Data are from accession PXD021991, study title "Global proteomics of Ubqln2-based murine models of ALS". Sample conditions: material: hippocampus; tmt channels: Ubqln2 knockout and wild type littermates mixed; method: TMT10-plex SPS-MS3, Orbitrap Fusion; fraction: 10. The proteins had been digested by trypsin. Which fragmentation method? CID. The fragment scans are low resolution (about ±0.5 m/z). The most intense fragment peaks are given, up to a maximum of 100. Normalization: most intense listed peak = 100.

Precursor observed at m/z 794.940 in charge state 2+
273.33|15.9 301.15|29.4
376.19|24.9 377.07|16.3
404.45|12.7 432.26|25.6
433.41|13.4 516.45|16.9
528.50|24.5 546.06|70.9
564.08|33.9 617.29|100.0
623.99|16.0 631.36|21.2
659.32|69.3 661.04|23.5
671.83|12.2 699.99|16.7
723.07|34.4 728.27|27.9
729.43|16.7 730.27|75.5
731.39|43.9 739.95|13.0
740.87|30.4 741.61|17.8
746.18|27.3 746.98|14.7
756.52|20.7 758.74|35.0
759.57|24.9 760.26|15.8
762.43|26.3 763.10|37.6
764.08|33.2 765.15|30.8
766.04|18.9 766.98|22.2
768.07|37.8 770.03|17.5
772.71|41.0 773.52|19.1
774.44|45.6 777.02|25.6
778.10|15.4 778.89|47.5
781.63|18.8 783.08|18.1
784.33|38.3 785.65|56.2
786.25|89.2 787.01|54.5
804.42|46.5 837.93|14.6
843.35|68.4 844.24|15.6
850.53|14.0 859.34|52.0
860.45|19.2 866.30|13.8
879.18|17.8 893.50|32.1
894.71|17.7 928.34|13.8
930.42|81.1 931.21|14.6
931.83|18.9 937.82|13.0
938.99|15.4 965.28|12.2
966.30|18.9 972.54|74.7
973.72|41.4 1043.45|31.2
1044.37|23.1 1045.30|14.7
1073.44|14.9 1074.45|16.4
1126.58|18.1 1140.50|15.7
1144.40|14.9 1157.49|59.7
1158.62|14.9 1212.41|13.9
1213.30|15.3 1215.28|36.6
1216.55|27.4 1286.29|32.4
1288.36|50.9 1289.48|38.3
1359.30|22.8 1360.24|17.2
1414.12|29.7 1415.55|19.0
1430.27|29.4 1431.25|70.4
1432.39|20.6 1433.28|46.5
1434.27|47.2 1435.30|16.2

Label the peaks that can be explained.
301.15 b1, 432.26 b2, 546.06 b3, 617.29 y6, 631.36 a4, 659.32 b4, 728.27 y7-H2O, 729.43 y7-H2O iso1, 730.27 b5, 731.39 b5 iso1, 746.18 y7, 785.65 precursor-H2O^2, 843.35 b6, 844.24 b6 iso1, 859.34 y8, 860.45 y8 iso1, 930.42 y9, 972.54 b7, 973.72 b7 iso1, 1043.45 y10, 1044.37 y10 iso1, 1073.44 b8, 1126.58 b9-H2O, 1140.50 y11-NH3, 1144.40 b9, 1157.49 y11, 1158.62 y11 iso1, 1288.36 y12, 1289.48 y12 iso1

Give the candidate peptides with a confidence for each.
(tmt)-AMNLALETAAAQR
Est. probability: 0.99

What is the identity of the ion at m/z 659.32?
The ion at m/z 659.32 is b4, corresponding to the first 4 residues (AMNL), charge 1+.